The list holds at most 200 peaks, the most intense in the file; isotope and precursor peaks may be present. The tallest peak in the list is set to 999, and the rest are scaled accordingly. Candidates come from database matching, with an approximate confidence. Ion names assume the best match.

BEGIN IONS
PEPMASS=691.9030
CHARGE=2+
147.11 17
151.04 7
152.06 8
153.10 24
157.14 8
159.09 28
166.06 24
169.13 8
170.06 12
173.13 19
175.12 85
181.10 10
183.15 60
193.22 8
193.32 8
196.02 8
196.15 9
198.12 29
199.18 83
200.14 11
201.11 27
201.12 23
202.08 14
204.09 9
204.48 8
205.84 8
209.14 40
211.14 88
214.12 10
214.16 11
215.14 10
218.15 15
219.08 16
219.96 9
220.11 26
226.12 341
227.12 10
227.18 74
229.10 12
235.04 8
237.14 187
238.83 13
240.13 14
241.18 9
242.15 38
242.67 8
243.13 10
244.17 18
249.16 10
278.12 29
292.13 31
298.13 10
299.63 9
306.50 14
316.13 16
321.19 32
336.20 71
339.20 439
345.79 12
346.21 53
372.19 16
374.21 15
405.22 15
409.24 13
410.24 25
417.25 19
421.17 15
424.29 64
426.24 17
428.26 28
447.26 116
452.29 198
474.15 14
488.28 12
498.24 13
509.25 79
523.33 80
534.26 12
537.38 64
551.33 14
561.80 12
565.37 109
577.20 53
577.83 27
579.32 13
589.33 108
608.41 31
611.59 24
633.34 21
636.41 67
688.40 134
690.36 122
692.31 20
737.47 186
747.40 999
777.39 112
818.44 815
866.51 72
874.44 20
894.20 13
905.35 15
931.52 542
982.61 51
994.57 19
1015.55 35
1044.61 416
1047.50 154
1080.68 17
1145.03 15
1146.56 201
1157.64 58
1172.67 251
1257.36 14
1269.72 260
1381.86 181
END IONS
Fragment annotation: 175.12 is y1, 747.40 is y7, 374.21 is y7^2, 818.44 is y8, 931.52 is y9, 1044.61 is y10, 1172.67 is y11, 1269.72 is y12, 211.14 is b2, 339.20 is b3, 452.29 is b4, 565.37 is b5, 636.41 is b6, 577.83 is y11-H2O^2, 321.19 is b3-H2O, 183.15 is a2, 424.29 is a4, 537.38 is a5, 608.41 is a6, 173.13 is SL-CO internal, 198.12 is PQ-CO internal, 199.18 is LL-CO internal, 201.12 is SL internal, 214.16 is QL-CO internal, 226.12 is PQ internal, 227.18 is LL internal, 242.15 is QL internal, 523.33 is PQLLA internal, 227.12 is PQ internal M+1
ID: LPQLLAPSSTSLR
Reliability: 99%
Modified residues: none
Calculated monoisotopic mass: 1381.7929 Da
Intensity explained: 64%
Bond coverage: 7 of 12
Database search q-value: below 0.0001
Protein: Dedicator of cytokinesis protein 6 (Dock6, Q8VDR9)
Species: Mus musculus
Order not fixed by the main ion series: P7-L12

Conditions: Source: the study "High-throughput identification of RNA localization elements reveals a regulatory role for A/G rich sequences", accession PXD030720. Sample species: Mus musculus. Sample details: material: RNA pull-down eluate from differentiated neuronal cell lysate; extract: desthiobiotinylated RNA affinity purification. The protein sample was treated with trypsin for digestion. The measurements were made on Q Exactive HF. Note that fragments of known charge are reported as if singly charged.